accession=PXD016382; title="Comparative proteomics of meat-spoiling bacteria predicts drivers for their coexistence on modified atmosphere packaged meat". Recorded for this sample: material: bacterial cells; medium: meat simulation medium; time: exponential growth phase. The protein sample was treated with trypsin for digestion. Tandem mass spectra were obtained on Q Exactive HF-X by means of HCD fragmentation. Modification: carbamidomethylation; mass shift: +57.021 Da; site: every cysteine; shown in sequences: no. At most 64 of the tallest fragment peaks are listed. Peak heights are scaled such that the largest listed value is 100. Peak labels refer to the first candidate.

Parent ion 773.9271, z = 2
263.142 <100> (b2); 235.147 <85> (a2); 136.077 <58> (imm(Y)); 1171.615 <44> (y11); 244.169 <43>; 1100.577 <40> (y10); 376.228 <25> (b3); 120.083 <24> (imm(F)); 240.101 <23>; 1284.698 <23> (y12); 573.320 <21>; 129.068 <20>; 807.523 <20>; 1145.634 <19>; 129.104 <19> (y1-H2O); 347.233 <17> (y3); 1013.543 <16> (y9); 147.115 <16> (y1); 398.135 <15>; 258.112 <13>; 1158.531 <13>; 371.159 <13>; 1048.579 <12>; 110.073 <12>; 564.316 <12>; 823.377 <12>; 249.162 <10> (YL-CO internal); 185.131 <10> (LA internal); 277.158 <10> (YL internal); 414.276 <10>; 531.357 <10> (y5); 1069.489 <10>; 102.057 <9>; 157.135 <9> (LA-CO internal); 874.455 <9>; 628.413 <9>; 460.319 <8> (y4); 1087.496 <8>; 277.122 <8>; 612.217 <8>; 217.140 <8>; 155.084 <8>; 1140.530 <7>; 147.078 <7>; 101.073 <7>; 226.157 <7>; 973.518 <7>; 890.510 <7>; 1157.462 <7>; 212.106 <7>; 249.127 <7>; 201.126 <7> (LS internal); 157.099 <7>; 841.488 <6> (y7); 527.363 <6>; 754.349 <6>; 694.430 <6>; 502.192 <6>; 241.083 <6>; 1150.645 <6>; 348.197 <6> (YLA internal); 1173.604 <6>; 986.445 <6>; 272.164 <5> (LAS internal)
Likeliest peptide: VYLASGDFYALSIK
Match confidence: high
Modified residues: none
Calculated mass: 1545.8079 Da
Share of listed intensity explained: 55%
Bonds covered: 9 of 13
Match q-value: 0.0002
Taxon: Carnobacterium maltaromaticum
Observed mass: 1545.840 Da
Order not fixed by the main ion series: V1-Y2, G6-D7, F8-Y9, S12-I13